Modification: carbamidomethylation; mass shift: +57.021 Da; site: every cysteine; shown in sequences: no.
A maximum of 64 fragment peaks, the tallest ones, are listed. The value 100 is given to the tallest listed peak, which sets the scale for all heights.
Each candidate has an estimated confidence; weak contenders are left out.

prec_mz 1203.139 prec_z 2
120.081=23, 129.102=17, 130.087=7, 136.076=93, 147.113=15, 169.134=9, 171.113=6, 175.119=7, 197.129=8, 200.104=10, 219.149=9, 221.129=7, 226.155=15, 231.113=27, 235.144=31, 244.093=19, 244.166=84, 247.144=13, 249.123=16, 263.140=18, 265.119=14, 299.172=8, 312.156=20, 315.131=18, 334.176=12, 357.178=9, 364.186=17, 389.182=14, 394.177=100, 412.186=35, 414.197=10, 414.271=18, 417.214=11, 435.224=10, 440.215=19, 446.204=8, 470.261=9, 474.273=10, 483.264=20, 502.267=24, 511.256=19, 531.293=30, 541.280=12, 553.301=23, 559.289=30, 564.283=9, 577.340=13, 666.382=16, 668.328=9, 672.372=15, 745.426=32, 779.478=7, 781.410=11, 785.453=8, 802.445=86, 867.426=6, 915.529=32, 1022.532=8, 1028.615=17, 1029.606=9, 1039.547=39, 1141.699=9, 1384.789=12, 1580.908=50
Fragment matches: imm. F at 120.081; y1-H2O at 129.102; y1-NH3 at 130.087; imm. Y at 136.076; y1 at 147.113; internal PV-CO at 169.134; internal VA at 171.113; internal PV at 197.129; internal AQ at 200.104; a2 at 221.129; y2-H2O at 226.155; b2-H2O at 231.113; internal YV-CO at 235.144; internal QD at 244.093; y2 at 244.166; b2 at 249.123; internal YV at 263.140; internal TY at 265.119; internal VAQ at 299.172; internal DPV at 312.156; internal AQD at 315.131; internal YVA at 334.176; internal DQL at 357.178; internal TYV at 364.186; internal GPAY at 389.182; b3-H2O at 394.177; b3 at 412.186; internal VAQD at 414.197; y4 at 414.271; internal TYVA at 435.224; internal QDPV at 440.215; internal DQLL at 470.261; a4 at 483.264; internal PAYGI at 502.267; b4 at 511.256; internal PVDQL at 553.301; b5-H2O at 564.283; y5 at 577.340; internal PVDQLL at 666.382; y7 at 745.426; y8 at 802.445; y9 at 915.529; y10 at 1028.615; y11 at 1141.699; y13 at 1384.789; y15 at 1580.908
Call: FTYVAQDPVDQLLLGPAYGIPK
Est. probability: 99%
Not ruled out: none in contention
Elemental formula: C114H173N25O32
Theoretical neutral mass: 2404.2678 Da
Cleavages seen: 14 of 21
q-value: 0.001
Termini: one end was not made by the enzyme
Order taken from the database: F1-T2, A5-D7, P8-V9, D10-Q11, P16-A17, G19-I20

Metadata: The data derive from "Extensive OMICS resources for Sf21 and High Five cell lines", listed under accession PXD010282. The study's record names Spodoptera frugiperda and Trichoplusia ni. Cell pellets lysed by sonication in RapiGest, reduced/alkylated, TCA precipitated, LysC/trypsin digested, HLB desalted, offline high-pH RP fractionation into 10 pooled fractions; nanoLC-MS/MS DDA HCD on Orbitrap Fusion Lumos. Experimental condition: strain: Sf21; material: cells; extract: tryptic peptides, high pH reversed-phase prefractionated; method: MaxQuant Andromeda peak list, HCD FTMS. Digestion enzyme: trypsin. Processing: isotope clusters collapsed and converted to charge 1; other peaks left as measured.